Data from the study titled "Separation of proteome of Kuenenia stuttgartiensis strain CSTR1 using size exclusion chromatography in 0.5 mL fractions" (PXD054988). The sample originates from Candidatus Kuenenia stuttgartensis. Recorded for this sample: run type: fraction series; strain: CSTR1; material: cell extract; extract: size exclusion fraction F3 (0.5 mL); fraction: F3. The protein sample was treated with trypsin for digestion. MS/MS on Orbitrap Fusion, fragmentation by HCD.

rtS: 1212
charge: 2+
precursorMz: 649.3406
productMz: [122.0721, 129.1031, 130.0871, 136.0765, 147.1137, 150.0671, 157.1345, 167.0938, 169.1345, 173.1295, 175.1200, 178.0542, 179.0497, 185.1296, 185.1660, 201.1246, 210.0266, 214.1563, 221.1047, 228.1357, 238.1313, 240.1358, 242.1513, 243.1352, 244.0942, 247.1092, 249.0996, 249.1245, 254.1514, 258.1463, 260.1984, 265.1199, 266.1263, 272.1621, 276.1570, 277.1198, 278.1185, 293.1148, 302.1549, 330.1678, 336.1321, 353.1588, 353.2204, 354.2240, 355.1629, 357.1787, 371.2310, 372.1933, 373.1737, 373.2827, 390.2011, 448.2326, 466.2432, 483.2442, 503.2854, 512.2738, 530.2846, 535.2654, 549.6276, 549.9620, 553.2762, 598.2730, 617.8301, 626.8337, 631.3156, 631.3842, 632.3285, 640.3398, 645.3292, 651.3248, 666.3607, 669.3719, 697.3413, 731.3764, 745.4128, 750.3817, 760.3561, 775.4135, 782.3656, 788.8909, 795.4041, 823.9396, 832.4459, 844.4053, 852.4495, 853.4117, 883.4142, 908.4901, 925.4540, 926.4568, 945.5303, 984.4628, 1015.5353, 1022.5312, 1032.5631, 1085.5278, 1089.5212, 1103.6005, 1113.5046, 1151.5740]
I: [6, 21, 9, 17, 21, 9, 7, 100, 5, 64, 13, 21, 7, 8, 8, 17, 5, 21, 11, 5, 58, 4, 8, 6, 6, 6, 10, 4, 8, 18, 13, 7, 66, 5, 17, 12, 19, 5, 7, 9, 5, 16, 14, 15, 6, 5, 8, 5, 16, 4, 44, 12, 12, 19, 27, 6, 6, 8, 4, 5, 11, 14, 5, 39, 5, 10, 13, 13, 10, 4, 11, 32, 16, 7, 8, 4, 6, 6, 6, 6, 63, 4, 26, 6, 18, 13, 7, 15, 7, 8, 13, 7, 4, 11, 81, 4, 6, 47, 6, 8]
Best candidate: H(cam)ASISLEINEK
Estimated confidence: 50%
Alternative assignments: (cam)-HASISLEINEK (40%)
Protein match: ATP synthase subunit alpha (atpA, Q1Q3H2) | Residues: 468-478
Explained peaks for the first candidate:
167.0938  a1
1032.5631  y9
266.1263  b2
173.1295  internal SI-CO
795.4041  b7
238.1313  a2
1103.6005  y10
390.2011  y3
503.2854  y4
832.4459  y7
147.1137  y1
129.1031  y1-H2O
258.1463  y2-H2O
276.1570  y2
201.1246  internal SI
373.1737  y3-NH3
353.1588  b3
908.4901  b8
632.3285  y5
945.5303  y8
640.3398  precursor-H2O 2+
466.2432  b4
448.2326  b4-H2O
666.3607  b6
1022.5312  b9
553.2762  b5
130.0871  y1-NH3
330.1678  internal SLE
745.4128  y6
1151.5740  b10
254.1514  internal ASI-H2O
535.2654  b5-H2O
244.0942  internal NE
243.1352  internal LE
357.1787  internal EIN
228.1357  internal IN
272.1621  internal ASI
372.1933  y3-H2O
1015.5353  y9-NH3